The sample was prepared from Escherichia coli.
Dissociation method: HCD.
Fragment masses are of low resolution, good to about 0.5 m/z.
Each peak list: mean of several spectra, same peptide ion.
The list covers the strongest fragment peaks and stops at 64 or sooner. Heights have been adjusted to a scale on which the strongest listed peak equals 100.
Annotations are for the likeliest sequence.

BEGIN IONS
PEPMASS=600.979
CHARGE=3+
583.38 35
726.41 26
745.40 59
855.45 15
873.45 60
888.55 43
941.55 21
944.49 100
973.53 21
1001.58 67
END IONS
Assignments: 873.45 -> y8, 944.49 -> y9 +A, 855.45 -> y8-H2O, 726.41 -> b7-H2O or y7-H2O
Candidate peptides:
1. ALESTELLAENSADLPK, 0.60